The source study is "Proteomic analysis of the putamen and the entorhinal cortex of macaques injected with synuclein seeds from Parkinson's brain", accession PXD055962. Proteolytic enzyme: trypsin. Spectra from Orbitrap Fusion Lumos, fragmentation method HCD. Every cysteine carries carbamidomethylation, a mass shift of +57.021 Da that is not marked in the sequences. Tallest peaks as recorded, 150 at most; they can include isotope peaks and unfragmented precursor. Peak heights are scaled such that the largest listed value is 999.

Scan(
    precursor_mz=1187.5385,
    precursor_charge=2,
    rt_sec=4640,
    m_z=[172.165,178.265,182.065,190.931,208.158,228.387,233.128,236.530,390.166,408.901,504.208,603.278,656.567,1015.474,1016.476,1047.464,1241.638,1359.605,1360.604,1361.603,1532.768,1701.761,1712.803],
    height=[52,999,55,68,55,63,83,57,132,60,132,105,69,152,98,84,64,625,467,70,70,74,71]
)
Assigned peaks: 1047.464: y(9), 1359.605: y(12) +PSQ, 1701.761: y(15) +ENV, 1015.474: b(9), 390.166: int(PYE), 504.208: int(PYEN), 603.278: int(PYENV), 1016.476: b(9) isotope, 1360.604: y(12) isotope, 1361.603: y(12) 2nd isotope
Suggested sequence: [-17.0265]-QITSPYENVPSQSFFSSEESK
Match probability: 60%
Precursor neutral mass: 2373.062 Da